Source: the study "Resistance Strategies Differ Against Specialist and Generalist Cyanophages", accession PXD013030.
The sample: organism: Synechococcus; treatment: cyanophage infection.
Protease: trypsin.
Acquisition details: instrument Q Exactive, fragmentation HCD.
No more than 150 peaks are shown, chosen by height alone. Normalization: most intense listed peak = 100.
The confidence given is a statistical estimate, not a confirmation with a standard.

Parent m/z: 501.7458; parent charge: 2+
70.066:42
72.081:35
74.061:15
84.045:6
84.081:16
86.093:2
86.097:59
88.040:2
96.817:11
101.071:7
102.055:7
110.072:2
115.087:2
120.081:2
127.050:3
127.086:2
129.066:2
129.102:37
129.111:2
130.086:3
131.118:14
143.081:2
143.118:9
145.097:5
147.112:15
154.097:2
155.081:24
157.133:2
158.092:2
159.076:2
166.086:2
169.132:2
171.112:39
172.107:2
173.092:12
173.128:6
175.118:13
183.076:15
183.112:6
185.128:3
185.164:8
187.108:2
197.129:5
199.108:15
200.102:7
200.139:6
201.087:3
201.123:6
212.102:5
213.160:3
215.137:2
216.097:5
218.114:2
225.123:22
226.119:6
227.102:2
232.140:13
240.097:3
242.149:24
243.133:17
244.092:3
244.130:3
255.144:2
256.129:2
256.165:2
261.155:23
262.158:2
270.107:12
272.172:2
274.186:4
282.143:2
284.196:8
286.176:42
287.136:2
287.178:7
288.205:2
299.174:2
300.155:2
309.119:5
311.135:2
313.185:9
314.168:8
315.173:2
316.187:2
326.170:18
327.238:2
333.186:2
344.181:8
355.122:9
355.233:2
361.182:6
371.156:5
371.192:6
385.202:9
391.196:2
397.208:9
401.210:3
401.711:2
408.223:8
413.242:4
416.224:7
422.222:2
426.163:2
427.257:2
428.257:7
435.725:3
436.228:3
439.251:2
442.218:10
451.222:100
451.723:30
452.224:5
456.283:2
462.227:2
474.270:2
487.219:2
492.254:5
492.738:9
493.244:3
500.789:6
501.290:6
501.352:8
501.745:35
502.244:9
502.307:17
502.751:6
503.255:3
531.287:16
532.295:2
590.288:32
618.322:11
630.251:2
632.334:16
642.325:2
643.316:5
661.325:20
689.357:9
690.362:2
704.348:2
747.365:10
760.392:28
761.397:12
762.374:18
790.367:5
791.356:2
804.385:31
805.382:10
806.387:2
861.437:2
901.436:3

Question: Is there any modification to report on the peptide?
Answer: No, there is none to report.

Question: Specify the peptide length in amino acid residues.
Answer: The peptide has 10 residues.

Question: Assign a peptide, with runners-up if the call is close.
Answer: {"TPGDTGLEGR": "99%"}

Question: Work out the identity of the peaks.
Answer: 70.07 [immonium P] | 74.06 [a1] | 84.05 [immonium E-18] | 86.10 [immonium L/I] | 88.04 [immonium D] | 102.06 [immonium E] | 158.09 [y1-17] | 171.11 [a2] | 175.12 [y1] | 199.11 [b2] | 232.14 [y2] | 256.13 [b3] | 270.11 [internal PGD] | 282.14 [internal GLE-18] | 300.16 [internal GLE] | 361.18 [y3] | 371.16 [b4] | 442.22 [y9-18^2] | 451.22 [y9^2] | 451.72 [y9^2+i] | 452.22 [y9^2+2i] | 474.27 [y4] | 492.74 [p-18^2] | 493.24 [p-18^2+i] | 501.75 [p^2] | 502.24 [p^2+i] | 531.29 [y5] | 532.30 [y5+i] | 632.33 [y6] | 747.37 [y7] | 804.39 [y8] | 805.38 [y8+i] | 806.39 [y8+2i] | 901.44 [y9]
Likely co-fragmented peptide: LQAAGVESAR, charge 2, m/z 501.27; its peaks: 242.15 [b2] | 313.19 [b3] | 333.19 [y3] | 462.23 [y4] | 618.32 [y6] | 689.36 [y7] | 760.39 [y8]